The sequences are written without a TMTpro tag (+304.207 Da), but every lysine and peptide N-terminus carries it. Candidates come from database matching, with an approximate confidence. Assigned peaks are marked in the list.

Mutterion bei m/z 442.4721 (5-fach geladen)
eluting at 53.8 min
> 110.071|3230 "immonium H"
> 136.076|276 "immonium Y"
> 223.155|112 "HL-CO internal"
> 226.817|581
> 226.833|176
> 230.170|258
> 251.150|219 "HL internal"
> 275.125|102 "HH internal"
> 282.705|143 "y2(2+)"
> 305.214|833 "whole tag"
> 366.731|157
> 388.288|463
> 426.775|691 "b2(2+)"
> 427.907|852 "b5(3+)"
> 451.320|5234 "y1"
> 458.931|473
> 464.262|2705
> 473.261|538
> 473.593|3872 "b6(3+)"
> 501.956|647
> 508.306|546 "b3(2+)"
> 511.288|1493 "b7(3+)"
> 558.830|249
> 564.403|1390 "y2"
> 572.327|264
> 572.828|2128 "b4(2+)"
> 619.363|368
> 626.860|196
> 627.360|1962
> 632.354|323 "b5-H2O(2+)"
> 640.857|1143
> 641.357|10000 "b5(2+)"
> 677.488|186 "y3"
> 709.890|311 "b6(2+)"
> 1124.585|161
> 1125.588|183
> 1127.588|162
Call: DKYEHHLLLK
Confidence in the match: high, 99%
Modifications: only the fixed ones | Monoisotopic mass: 2207.3248 Da | Mass error: -0.3 ppm | Precursor neutral mass: 2207.324 Da | Order taken from the database: D1-K2

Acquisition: Cleavage enzyme: trypsin. The experiment used Orbitrap Fusion Lumos as its mass spectrometer.